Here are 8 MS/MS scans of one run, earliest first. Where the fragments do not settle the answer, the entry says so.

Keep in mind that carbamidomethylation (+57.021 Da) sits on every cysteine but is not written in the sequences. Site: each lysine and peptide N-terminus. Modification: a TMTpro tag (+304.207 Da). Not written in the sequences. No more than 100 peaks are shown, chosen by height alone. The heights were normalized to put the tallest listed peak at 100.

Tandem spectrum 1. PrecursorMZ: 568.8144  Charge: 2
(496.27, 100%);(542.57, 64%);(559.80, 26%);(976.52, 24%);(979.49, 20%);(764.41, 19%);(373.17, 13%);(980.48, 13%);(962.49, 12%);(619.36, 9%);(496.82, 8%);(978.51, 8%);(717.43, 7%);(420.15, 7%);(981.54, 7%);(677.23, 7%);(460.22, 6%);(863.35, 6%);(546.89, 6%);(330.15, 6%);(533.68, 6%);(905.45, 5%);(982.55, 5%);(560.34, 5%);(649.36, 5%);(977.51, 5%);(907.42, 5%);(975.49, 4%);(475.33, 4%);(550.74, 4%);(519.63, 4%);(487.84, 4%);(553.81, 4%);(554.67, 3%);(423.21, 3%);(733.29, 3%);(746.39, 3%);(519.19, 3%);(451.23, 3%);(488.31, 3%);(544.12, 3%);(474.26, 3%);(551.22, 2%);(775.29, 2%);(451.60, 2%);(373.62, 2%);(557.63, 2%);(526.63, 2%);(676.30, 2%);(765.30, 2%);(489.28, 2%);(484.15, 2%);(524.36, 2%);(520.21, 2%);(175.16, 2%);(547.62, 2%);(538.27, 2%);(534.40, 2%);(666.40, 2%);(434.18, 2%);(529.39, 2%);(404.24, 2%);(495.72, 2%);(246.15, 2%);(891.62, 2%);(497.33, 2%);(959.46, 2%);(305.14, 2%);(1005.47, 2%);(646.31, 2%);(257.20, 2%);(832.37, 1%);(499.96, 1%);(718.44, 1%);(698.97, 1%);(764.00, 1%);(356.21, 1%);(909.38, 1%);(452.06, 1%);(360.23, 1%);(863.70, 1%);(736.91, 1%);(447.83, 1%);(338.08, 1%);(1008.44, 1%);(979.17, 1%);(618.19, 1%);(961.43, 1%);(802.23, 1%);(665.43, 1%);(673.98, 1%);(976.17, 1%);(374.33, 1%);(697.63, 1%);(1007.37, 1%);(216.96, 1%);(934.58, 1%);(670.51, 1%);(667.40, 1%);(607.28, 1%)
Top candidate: DGAESVVR
Posterior probability: 50%
Other candidates: GSAEDVVR, 25%; other, 25%
The evidence is split between these peptides.
Observed mass: 1135.614 Da
Matched peaks for the first candidate: 175.16 [y1]; 373.17 [y3]; 420.15 [b1]; 460.22 [y4]; 559.80 [p-H2O^2]; 677.23 [b4]; 717.43 [y7]; 718.44 [y7 13C]; 746.39 [b5-H2O]; 764.41 [b5]; 765.30 [b5 13C]; 863.35 [b6]; 962.49 [b7]

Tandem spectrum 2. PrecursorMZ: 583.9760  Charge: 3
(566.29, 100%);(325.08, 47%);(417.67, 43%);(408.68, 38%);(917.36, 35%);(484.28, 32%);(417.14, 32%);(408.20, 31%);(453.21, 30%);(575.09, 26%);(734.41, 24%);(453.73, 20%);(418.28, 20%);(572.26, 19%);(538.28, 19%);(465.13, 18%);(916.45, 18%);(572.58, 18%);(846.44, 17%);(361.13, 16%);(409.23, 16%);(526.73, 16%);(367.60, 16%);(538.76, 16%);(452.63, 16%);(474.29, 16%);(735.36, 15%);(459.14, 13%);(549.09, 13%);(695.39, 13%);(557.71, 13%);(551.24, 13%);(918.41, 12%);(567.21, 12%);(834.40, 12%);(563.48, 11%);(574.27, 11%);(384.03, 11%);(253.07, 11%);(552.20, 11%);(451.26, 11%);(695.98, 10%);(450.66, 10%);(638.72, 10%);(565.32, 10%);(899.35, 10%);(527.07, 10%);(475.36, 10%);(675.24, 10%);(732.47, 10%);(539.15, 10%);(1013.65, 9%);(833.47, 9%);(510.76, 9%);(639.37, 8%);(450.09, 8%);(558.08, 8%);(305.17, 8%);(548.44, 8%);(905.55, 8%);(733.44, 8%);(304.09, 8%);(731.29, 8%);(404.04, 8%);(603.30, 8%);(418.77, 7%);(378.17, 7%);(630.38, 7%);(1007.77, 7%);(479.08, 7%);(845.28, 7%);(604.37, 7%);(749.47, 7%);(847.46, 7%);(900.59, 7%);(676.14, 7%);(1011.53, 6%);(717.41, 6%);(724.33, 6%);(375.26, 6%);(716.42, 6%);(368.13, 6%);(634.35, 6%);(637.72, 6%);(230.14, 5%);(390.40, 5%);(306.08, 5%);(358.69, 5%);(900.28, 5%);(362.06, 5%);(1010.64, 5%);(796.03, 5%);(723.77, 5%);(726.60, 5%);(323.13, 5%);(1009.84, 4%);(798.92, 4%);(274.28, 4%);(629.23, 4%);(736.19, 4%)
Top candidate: no reliable match
Observed mass: 1748.906 Da

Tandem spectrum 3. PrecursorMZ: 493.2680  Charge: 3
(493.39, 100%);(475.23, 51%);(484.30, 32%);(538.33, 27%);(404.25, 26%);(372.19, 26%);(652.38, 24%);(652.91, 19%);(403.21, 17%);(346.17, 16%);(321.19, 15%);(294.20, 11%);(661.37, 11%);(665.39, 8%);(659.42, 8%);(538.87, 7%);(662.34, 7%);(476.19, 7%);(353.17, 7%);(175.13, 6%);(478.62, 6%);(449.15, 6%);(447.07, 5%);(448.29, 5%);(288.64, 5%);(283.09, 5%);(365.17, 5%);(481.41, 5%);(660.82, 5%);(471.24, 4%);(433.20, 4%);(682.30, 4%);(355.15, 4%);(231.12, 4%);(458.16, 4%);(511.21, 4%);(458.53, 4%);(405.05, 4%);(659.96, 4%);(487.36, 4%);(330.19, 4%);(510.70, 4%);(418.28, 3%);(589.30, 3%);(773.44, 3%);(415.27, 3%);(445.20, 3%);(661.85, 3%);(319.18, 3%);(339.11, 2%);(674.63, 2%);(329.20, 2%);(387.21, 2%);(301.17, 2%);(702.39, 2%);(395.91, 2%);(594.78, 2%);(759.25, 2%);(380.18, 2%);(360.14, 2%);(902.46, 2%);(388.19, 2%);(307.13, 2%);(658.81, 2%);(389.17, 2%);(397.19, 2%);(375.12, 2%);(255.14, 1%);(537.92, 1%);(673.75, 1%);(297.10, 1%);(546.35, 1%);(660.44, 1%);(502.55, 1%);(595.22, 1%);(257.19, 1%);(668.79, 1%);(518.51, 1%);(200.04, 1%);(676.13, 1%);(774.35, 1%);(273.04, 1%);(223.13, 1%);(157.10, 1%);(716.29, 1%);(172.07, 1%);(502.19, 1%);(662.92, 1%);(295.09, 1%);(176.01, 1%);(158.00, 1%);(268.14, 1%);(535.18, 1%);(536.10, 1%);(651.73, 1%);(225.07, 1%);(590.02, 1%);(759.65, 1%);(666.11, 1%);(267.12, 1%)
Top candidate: RDEALADLDR
Posterior probability: 95%
Mods: only the fixed ones
Theoretical neutral mass: 1476.7857 Da
Explained intensity: 18%
Protein's organism: Streptomyces formicae
Observed mass: 1476.782 Da
Matched peaks: 175.13 [y1]; 231.12 [b1^2]; 288.64 [b2^2]; 353.17 [b3^2]; 387.21 [y7^2]; 403.21 [y3]; 433.20 [a1]; 538.33 [b7^2]; 589.30 [y5]; 652.38 [b9^2]; 702.39 [y6]; 773.44 [y7]; 774.35 [y7 13C]; 902.46 [y8]

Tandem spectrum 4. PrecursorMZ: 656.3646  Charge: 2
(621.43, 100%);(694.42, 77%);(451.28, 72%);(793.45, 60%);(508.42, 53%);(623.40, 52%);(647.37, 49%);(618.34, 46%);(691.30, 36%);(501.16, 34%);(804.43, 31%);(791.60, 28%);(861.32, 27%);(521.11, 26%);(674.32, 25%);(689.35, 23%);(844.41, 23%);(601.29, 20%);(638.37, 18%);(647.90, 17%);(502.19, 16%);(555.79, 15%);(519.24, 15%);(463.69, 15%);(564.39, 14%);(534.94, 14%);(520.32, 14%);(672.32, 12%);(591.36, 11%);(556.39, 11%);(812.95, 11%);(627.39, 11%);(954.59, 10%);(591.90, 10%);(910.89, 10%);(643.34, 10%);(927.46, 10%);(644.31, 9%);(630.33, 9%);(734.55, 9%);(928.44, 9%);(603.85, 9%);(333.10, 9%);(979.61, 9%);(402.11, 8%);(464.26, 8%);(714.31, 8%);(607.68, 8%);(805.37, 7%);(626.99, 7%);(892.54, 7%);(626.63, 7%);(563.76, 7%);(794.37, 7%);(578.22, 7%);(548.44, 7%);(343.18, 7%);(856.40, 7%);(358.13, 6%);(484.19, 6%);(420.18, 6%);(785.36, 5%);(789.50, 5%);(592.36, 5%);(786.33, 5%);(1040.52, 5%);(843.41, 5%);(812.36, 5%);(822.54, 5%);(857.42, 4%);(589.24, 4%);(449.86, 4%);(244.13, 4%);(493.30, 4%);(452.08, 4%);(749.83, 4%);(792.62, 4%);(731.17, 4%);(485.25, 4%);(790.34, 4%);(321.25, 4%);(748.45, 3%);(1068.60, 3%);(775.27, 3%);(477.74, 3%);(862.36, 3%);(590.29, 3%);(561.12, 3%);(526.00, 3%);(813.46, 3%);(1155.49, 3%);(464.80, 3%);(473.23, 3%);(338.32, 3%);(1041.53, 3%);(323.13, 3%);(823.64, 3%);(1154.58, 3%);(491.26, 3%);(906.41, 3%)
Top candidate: AIEADYGLR
Posterior probability: 30%
Other candidates: other, 70%
Observed mass: 1310.715 Da
Matched peaks: 491.26 [y4-NH3]; 508.42 [y4]; 618.34 [b3]; 623.40 [y5]; 647.37 [p-H2O^2]; 689.35 [b4]; 694.42 [y6]; 804.43 [b5]

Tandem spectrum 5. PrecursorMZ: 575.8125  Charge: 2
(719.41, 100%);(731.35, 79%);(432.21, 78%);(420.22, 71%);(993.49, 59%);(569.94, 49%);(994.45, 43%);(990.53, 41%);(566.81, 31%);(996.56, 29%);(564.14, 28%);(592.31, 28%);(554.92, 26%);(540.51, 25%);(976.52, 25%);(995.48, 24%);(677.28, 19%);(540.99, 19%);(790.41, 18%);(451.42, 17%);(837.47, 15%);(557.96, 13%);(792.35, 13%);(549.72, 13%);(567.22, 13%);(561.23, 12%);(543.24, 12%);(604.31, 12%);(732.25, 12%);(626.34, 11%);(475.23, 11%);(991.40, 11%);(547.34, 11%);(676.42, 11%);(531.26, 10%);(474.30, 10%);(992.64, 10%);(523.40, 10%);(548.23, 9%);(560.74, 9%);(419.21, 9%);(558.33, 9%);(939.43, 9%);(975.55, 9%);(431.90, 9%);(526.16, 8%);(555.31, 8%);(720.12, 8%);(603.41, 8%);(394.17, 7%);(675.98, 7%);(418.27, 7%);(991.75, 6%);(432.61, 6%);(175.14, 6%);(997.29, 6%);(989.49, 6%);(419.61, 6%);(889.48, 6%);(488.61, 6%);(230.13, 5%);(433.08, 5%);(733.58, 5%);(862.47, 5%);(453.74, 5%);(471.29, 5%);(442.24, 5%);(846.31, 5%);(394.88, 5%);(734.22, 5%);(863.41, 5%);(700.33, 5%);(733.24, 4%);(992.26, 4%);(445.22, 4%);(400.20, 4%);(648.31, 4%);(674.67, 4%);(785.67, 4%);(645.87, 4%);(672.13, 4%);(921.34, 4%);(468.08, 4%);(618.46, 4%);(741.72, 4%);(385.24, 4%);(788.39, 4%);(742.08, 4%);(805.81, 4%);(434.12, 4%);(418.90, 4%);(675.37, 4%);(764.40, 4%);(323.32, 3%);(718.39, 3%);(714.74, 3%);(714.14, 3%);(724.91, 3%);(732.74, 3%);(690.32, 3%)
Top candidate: no reliable match
Observed mass: 1149.610 Da

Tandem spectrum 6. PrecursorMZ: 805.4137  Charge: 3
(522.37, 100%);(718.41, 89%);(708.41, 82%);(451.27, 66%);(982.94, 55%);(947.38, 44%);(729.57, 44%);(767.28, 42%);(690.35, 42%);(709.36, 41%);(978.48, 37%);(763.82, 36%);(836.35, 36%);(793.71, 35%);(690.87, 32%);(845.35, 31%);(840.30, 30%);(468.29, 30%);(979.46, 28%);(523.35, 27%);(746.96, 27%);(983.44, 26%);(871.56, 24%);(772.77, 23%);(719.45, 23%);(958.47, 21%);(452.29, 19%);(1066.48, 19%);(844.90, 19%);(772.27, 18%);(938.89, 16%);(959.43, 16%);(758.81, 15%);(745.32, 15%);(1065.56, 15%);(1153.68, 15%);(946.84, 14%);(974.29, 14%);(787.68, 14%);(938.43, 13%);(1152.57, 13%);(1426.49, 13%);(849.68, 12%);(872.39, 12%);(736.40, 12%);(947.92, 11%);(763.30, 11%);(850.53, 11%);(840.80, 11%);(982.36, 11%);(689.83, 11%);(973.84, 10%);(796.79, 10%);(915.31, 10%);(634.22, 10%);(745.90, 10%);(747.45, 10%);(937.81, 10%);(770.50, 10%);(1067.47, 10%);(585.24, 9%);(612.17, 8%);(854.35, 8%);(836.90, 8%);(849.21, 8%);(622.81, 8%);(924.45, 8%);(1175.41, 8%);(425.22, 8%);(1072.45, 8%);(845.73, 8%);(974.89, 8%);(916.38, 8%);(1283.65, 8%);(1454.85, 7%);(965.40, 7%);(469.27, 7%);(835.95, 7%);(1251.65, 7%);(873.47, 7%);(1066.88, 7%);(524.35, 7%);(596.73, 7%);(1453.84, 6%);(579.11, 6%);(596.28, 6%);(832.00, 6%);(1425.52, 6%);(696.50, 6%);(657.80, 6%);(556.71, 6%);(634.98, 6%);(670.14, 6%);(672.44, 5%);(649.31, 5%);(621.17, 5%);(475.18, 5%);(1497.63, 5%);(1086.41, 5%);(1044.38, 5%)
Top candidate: unknown
Observed mass: 2413.219 Da

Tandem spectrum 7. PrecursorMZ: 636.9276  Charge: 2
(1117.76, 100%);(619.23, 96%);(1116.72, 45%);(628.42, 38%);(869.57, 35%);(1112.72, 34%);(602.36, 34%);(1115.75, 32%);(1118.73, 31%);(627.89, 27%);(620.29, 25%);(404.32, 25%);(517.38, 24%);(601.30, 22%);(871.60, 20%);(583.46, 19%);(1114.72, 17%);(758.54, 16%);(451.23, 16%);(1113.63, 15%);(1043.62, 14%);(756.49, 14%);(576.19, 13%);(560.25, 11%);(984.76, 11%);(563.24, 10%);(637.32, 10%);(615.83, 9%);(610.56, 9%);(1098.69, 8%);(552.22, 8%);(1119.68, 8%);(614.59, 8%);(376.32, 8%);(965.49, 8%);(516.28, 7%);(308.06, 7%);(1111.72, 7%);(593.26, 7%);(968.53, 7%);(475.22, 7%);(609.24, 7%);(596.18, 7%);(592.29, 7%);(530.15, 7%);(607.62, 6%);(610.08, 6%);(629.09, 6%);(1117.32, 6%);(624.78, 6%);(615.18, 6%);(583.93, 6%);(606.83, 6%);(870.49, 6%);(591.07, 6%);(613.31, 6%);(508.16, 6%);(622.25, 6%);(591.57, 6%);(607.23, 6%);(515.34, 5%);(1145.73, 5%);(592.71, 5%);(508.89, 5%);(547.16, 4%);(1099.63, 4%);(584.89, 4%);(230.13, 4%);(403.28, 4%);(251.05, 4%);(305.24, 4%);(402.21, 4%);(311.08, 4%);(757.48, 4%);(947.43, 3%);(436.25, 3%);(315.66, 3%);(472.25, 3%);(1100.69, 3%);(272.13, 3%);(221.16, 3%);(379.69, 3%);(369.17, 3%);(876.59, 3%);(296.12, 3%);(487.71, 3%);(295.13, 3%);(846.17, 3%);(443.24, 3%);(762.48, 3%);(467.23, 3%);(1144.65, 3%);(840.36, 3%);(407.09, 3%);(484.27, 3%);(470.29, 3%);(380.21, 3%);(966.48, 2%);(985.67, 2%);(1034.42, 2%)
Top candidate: no peptide assigned
Observed mass: 1271.841 Da

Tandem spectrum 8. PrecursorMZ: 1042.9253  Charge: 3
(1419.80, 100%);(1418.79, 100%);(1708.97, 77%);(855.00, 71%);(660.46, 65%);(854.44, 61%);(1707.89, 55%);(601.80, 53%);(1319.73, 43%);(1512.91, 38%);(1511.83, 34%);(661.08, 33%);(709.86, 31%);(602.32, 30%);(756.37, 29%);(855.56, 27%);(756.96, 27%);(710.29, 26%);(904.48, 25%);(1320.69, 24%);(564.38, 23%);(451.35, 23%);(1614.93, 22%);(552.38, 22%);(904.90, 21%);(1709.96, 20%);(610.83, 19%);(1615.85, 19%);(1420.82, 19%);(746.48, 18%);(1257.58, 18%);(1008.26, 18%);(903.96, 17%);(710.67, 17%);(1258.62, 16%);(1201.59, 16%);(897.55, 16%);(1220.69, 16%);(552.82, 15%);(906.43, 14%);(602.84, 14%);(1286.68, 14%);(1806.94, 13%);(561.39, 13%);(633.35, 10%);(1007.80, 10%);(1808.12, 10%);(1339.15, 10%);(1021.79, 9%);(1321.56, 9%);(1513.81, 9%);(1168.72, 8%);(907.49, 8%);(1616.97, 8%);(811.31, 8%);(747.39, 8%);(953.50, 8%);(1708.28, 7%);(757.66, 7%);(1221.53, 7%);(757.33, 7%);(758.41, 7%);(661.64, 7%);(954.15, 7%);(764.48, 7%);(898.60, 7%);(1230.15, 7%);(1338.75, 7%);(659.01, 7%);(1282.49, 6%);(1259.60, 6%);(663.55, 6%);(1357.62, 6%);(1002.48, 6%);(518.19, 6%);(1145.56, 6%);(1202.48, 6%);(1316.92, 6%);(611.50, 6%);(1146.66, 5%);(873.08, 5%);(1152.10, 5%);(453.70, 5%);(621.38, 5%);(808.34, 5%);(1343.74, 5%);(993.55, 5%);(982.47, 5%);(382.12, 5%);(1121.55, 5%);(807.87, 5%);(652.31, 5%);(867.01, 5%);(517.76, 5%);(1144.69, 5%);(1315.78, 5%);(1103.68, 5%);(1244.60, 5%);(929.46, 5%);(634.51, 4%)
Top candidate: unassigned
Observed mass: 3125.754 Da

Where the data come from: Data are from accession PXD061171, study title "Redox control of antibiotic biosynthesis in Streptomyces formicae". The specimen is from Streptomyces formicae. Conditions of this sample: material: whole-cell biomass; medium: SFM agar; time: 5 days growth. Proteins were subjected to digestion with trypsin. Spectra were recorded on Orbitrap Eclipse using CID fragmentation. Low-resolution MS/MS; allow 0.5 m/z on fragment masses.